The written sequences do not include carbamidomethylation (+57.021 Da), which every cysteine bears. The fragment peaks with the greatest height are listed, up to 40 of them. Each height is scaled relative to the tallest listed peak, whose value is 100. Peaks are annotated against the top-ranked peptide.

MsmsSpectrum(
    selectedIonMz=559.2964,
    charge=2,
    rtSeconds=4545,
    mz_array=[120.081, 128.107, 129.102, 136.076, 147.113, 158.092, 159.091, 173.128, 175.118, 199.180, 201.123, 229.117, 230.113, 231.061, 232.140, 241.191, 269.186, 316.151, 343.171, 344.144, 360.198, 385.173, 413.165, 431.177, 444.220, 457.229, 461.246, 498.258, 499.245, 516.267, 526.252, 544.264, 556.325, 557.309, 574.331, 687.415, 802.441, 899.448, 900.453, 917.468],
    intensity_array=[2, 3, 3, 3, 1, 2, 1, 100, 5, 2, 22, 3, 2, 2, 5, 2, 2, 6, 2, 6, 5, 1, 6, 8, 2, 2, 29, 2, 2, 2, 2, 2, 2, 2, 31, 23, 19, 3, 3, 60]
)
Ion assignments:
| m/z | ion |
|---|---|
| 175.12 | y1 +R |
| 232.14 | y2 +G |
| 360.20 | y3 +Q |
| 461.25 | y4 +T |
| 574.33 | y5 +L |
| 687.42 | y6 +L |
| 802.44 | y7 +D |
| 917.47 | y8 +D |
| 201.12 | b2 +SI |
| 316.15 | b3 +D |
| 431.18 | b4 +D |
| 544.26 | b5 +L |
| 158.09 | y1-NH3 |
| 343.17 | y3-NH3 |
| 444.22 | y4-NH3 |
| 556.33 | y5-H2O |
| 557.31 | y5-NH3 |
| 413.17 | b4-H2O |
| 526.25 | b5-H2O |
| 173.13 | a2 |
| 516.27 | a5 |
| 229.12 | int ID |
| 230.11 | int TQ |
| 231.06 | int DD |
| 344.14 | int IDD |
| 457.23 | int IDDL |
Peptide call: SIDDLLTQGR
Match confidence: confident
Alternative assignments: none close
Theoretical neutral mass: 1116.5775 Da
Share of listed intensity explained: 92%
Bonds covered: 8 of 9
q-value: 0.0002
Source protein: Large ribosomal subunit protein P2 (GEV33_005173, A0A8J6HN18)

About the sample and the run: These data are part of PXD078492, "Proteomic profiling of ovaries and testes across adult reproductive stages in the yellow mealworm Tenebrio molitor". The sample was taken from Tenebrio molitor. The study profiles the proteomes of adult yellow mealworm gonads to follow reproductive ageing. Ovaries and testes were taken from one eclosion cohort at 1, 20 and 50 days after eclosion: newly emerged adults, peak oviposition and post-peak. Recorded for this sample: material: ovary; time: 1 days post-eclosion. The enzyme used for digestion was trypsin. The fragmentation method was HCD, and the measurements were made on Q Exactive HF.